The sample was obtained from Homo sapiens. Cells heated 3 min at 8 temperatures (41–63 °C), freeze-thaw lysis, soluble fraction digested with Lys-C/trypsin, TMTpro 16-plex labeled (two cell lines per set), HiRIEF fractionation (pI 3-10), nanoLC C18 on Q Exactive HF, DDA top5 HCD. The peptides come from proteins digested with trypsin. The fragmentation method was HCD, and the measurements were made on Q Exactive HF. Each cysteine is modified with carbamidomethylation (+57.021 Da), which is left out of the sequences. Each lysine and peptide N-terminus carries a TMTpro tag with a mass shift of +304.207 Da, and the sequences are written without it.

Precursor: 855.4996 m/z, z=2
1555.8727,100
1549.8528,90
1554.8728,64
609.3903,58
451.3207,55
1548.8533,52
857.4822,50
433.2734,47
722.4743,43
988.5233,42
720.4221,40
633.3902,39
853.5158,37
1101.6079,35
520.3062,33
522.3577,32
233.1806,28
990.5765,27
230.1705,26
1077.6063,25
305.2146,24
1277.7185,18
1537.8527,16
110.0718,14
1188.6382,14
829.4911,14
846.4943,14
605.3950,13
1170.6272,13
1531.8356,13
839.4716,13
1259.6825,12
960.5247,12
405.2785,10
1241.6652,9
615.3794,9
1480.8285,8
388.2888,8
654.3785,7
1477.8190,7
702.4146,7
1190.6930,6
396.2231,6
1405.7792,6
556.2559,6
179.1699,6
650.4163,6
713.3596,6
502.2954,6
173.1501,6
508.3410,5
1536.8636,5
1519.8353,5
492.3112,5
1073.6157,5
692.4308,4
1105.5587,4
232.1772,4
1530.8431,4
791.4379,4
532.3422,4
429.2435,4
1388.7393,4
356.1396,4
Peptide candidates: {"QSLSHMLSAK": 0.99}
Formula: C62[13C]14H130N16[15N]4O21S
Calculated monoisotopic mass: 1708.9791 Da
Mass error: +3.2 ppm
Backbone bonds with an ion: 9 of 9
From protein: Coatomer subunit beta (COPB1, P53618)
Taxon: Homo sapiens
Fragment ions: 609.3903 [y3], 451.3207 [y1], 857.4822 [b5], 433.2734 [b1], 722.4743 [y4], 988.5233 [b6], 720.4221 [b4], 633.3902 [b3], 853.5158 [y5], 1101.6079 [b7], 520.3062 [b2], 522.3577 [y2], 990.5765 [y6], 1077.6063 [y7], 305.2146 [cleaved tag], 1277.7185 [y9], 110.0718 [H immonium], 1188.6382 [b8], 829.4911 [a5], 846.4943 [p-H2O(2+)], 605.3950 [a3], 1170.6272 [b8-H2O], 839.4716 [b5-H2O], 1259.6825 [b9], 960.5247 [a6], 405.2785 [a1], 1241.6652 [b9-H2O], 615.3794 [b3-H2O], 702.4146 [b4-H2O], 1190.6930 [y8], 502.2954 [b2-H2O], 492.3112 [a2], 1073.6157 [a7], 692.4308 [a4], 429.2435 [b5(2+)], 356.1396 [int SHM]